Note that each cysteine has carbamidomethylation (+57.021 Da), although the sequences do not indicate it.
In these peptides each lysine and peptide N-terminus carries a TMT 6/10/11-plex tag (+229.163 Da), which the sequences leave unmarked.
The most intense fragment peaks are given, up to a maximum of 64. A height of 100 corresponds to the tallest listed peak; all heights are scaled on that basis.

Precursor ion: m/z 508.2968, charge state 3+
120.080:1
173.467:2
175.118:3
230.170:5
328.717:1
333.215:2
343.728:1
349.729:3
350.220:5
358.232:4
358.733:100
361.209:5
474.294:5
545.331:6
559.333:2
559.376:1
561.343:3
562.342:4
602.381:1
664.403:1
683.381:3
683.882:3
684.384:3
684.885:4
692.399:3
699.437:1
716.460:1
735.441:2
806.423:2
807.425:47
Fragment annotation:
y4++: 358.733
b5+: 807.425
b3+: 545.331
b1+: 361.209
b2+: 474.294
y4-NH3++: 350.220
tag ion: 230.170
y1+: 175.118
b4+: 692.399
y4-H2O++: 349.729
a1+: 333.215
y3-NH3+: 602.381
immonium F: 120.080
y4+: 716.460
y4-NH3+: 699.437
a4+: 664.403
Sequences that fit:
- MLAFDPSKR, 0.99
Elemental formula: C63[13C]8H117N15[15N]2O17S; Intensity explained: 84%; Bonds covered: 6 of 8; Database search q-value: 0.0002; Protein match: Mitogen-activated protein kinase (CTHT_0063880, G0SEI6); Location: 294-302; Taxon: Chaetomium thermophilum; Measured neutral mass: 1521.869 Da; Residues whose order the peaks leave open: P6-K8

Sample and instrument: Derived from Thermochaetoides thermophila. Sample conditions: strain: CGMCC 3.17990; material: mycelium; medium: CCM medium; time: 3 days growth; temperature: 30, 50 and 55 °C mixed in one TMT set; fraction: 10. Proteolysis: trypsin. For these measurements the instrument was Q Exactive Plus and fragmentation was done by HCD.